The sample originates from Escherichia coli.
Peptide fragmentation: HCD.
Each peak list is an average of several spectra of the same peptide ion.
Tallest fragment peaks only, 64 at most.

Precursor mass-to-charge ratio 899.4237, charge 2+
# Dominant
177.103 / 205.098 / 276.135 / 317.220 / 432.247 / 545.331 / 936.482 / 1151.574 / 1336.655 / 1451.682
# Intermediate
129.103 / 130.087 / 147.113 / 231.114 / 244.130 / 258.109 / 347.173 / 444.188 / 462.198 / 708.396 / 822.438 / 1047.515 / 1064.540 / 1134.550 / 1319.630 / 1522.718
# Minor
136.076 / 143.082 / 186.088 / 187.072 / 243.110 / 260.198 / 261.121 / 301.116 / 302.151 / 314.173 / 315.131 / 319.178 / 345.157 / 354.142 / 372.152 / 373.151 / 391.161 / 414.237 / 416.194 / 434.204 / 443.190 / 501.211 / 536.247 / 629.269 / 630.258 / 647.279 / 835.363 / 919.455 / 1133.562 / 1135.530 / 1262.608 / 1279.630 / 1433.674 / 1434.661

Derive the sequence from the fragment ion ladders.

From precursor m/z 899.4237 and charge 2+, the neutral mass comes to 1796.833 Da.

y-ion ladder, read starting at the C-terminus, from H2O plus a proton (19.018):
y1 147.113: +128.095 = K
y2 260.198: +113.085 = L/I
y3 317.220: +57.022 = G
y4 432.247: +115.027 = possibly D
y5 545.331: +113.084 = L/I
y6 708.396: +163.065 = Y
y7 822.438: +114.042 = N
y8 936.482: +114.044 = N
y9 1064.540: +128.058 = Q
y10 1151.574: +87.034 = S
y11 1279.630: +128.056 = Q
y12 1336.655: +57.025 = G
y13 1451.682: +115.027 = D
y14 1522.718: +71.036 = A
How far from the last y ion to MH+? 275.12 = maybe F + Q, or K + M(+15.99); order not shown

b ladder from the N-terminus, baseline proton = 1.007:
b2 205.098: +204.091 = maybe F + G; order not shown
b3 276.135: +71.037 = A
b4 347.173: +71.038 = A
b5 462.198: +115.025 = D
b7 647.279: +185.081 = maybe A + N, or G + Q; order not shown

What the steps support is [204.091 Da]AADGQSQNNYL[115.027 Da]GLK; they leave the rest open. I and L are not distinguished.

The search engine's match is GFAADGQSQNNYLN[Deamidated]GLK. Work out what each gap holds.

204.091: GF, 204.090 by calculation
115.027: N[Deamidated], 115.027 by calculation
Calculated mass 1796.833 Da; observed 1796.833 Da.

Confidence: confident
Explained peaks: 129.103 [y1-H2O], 130.087 [y1-NH3], 136.076 [immonium Y], 143.082 [AA internal], 147.113 [y1], 177.103 [a2], 186.088 [GQ internal], 187.072 [AD internal], 205.098 [b2], 243.110 [QN internal], 258.109 [AAD internal], 260.198 [y2], 276.135 [b3], 301.116 [DGQ internal], 315.131 [AADG internal], 317.220 [y3], 319.178 [a4], 347.173 [b4], 372.152 [ADGQ internal], 414.237 [y4-H2O], 432.247 [y4], 434.204 [a5], 444.188 [b5-H2O], 462.198 [b5], 501.211 [b6-H2O], 545.331 [y5], 629.269 [b7-H2O], 630.258 [b7-NH3], 647.279 [b7], 708.396 [y6], 822.438 [y7], 919.455 [y8-NH3], 936.482 [y8], 1047.515 [y9-NH3], 1064.540 [y9], 1133.562 [y10-H2O], 1134.550 [y10-NH3], 1151.574 [y10], 1262.608 [y11-NH3], 1279.630 [y11], 1319.630 [y12-NH3], 1336.655 [y12], 1433.674 [y13-H2O], 1434.661 [y13-NH3], 1451.682 [y13], 1522.718 [y14]